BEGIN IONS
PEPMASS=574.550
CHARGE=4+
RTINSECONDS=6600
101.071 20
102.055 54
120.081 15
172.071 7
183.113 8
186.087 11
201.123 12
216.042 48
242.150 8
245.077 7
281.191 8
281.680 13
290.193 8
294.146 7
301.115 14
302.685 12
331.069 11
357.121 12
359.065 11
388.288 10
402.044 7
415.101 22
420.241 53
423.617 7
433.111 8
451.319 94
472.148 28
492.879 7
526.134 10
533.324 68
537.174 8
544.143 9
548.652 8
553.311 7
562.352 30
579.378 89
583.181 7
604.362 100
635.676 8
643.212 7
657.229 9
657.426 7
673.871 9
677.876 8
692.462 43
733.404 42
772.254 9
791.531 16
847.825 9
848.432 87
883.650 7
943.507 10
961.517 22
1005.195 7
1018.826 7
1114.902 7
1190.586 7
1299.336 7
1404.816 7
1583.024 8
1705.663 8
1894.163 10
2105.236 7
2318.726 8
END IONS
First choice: (+304.21)-DLAEDLY(+79.97)DGQVLQK(+304.21) (very strong, 99%)
Monoisotopic mass: 2294.1692 Da; Cleavages seen: 10 of 13; Source protein: Alpha-parvin (PARVA, Q9NVD7); Position in protein: 118-131; Observed mass: 2294.171 Da
Assigned peaks: 451.319 [y1+] | 579.378 [y2+] | 290.193 [y2++] | 692.462 [y3+] | 791.531 [y4+] | 420.241 [b1+] | 533.324 [b2+] | 604.362 [b3+] | 733.404 [b4+] | 848.432 [b5+] | 961.517 [b6+] | 562.352 [y2-NH3+] | 281.680 [y2-NH3++] | 943.507 [b6-H2O+] | 186.087 [int. GQ] | 242.150 [int. LQ] | 245.077 [int. ED] | 301.115 [int. DGQ] | 331.069 [int. Y(+79.97)D-CO] | 357.121 [int. LY(+79.97)] | 359.065 [int. Y(+79.97)D] | 472.148 [int. DLY(+79.97)] | 544.143 [int. Y(+79.97)DGQ] | 101.071 [immonium Q] | 102.055 [immonium E] | 216.042 [immonium Y(ph)]

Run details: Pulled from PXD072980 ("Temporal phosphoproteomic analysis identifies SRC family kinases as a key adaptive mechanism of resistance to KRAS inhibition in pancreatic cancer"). Sample origin: Homo sapiens. Recorded for this sample: material: pancreatic cancer cells. Peptides were generated by digestion with trypsin. Run on Orbitrap Exploris 480, fragmented with HCD.